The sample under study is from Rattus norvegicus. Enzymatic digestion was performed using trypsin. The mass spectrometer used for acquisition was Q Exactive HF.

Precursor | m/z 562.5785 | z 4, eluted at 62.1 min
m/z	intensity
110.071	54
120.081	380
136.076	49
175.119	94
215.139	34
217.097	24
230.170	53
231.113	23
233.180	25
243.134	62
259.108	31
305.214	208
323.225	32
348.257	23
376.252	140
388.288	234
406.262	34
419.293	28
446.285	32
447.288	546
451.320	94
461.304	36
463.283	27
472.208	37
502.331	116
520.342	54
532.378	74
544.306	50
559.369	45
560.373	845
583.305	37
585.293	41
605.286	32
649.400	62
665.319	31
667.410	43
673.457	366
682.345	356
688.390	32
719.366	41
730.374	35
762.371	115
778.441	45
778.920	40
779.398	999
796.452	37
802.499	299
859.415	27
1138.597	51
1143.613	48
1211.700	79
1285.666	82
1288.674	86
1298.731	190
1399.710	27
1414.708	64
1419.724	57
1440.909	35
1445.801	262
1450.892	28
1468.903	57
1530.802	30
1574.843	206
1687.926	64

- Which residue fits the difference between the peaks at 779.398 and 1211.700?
  Delta = 432.302; match: lysine (K) with a TMTpro tag (residue mass 432.302).

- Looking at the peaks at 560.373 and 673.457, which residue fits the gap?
  The observed gap, 113.084, agrees with the residue mass of leucine or isoleucine (L/I), 113.084.

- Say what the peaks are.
  175.119 y1 +R; 472.208 y3 +C[Carbamidomethyl]H; 585.293 y4 +L; 682.345 y5 +P; 779.398 y6 +P; 1211.700 y7 +K[TMTpro]; 1298.731 y8 +S; 1445.801 y9 +F; 1574.843 y10 +E; 1687.926 y11 +L; 376.252 b1 +[TMTpro]-A; 447.288 b2 +A; 560.373 b3 +I; 673.457 b4 +L; 802.499 b5 +E; 1468.903 b8 +FSK[TMTpro]; 665.319 y5-NH3; 762.371 y6-NH3; 778.920 y10-H2O++; 1450.892 b8-H2O; 348.257 a1; 419.293 a2; 532.378 a3; 1440.909 a8; 215.139 int. LE-CO; 243.134 int. LE; 502.331 int. SK[TMTpro]-H2O; 520.342 int. SK[TMTpro]; 605.286 int. PPLC[Carbamidomethyl]H; 649.400 int. FSK[TMTpro]-H2O; 667.410 int. FSK[TMTpro]; 796.452 int. EFSK[TMTpro]; 110.071 immonium H; 120.081 immonium F; 305.214 tag ion

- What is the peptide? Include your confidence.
  [TMTpro]-AAILEFSK[TMTpro]PPLC[Carbamidomethyl]HR 99%

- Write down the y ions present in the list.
  y1, y3, y4, y5, y6, y7, y8, y9, y10 and y11.